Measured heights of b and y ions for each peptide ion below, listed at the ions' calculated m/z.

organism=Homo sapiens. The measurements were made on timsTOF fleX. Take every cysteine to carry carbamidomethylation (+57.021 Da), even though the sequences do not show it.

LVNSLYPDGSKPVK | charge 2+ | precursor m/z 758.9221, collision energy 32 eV
213.160 54 <b2>
327.203 100 <b3>
343.234 41 <y3>
414.235 68 <b4>
527.319 63 <b5>
558.361 46 <y5>
615.382 18 <y6>
690.382 38 <b6>
730.409 48 <y7>
827.462 48 <y8>
902.462 40 <b8>
990.525 64 <y9>
1103.609 52 <y10>
1174.610 47 <b11>
1190.642 67 <y11>
1304.684 49 <y12>
1370.731 8 <b13>

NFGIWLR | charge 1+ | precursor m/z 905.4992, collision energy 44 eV
262.119 32 <b2>
288.203 100 <y2>
319.140 69 <b3>
644.388 38 <y5>
731.388 35 <b6>

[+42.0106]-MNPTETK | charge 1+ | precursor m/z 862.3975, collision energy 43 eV
288.101 5 <b2>
385.154 42 <b3>
575.304 100 <y5>
615.244 19 <b5>
689.346 26 <y6>
716.292 11 <b6>

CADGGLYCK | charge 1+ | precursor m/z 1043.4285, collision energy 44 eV
461.145 37 <b5>
574.229 100 <b6>
697.334 41 <y6>
812.361 45 <y7>
897.323 37 <b8>

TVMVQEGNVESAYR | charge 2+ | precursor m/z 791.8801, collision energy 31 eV
332.164 52 <b3>
338.182 62 <y2>
431.232 72 <b4>
496.251 100 <y4>
559.291 81 <b5>
625.294 10 <y5>
688.333 89 <b6>
724.362 29 <y6>
745.355 53 <b7>
838.405 9 <y7>
895.427 86 <y8>
958.466 53 <b9>
1024.469 46 <y9>
1087.509 8 <b10>
1152.528 41 <y10>
1382.637 23 <y12>

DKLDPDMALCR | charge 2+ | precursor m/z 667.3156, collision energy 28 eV
357.213 46 <b3>
472.240 100 <b4>
519.271 45 <y4>
650.311 31 <y5>
684.320 42 <b6>
862.391 49 <y7>
886.398 27 <b8>
977.418 59 <y8>
999.482 14 <b9>
1090.502 6 <y9>

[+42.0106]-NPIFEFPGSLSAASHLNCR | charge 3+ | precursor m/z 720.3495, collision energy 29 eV
514.266 71 <b4>
636.809 100 <y12 2+>
887.430 54 <b7>
944.451 42 <b8>
953.467 63 <y17 2+>
1215.590 80 <y11>
1272.611 72 <y12>

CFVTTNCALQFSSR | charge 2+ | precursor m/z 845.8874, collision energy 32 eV
349.183 61 <y3>
407.175 91 <b3>
508.222 76 <b4>
609.270 79 <b5>
737.394 35 <y6>
808.431 100 <y7>
883.344 51 <b7>
968.462 78 <y8>
1067.465 81 <b9>

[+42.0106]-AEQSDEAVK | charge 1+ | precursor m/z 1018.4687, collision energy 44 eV
446.261 38 <y4>
561.288 96 <y5>
773.295 100 <b7>
776.378 90 <y7>
872.363 26 <b8>

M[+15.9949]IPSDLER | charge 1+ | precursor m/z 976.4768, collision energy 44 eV
261.127 79 <b2>
417.246 100 <y3>
532.273 36 <y4>
560.238 45 <b5>
716.357 55 <y6>
802.365 28 <b7>

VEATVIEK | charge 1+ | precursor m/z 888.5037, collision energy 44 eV
389.239 39 <y3>
401.203 100 <b4>
488.308 65 <y4>
500.271 21 <b5>
613.356 58 <b6>
660.393 47 <y6>
742.398 56 <b7>
789.435 43 <y7>

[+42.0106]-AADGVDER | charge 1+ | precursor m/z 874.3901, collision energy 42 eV
304.162 48 <y2>
357.140 98 <b4>
419.188 51 <y3>
456.209 61 <b5>
575.278 100 <y5>
690.305 22 <y6>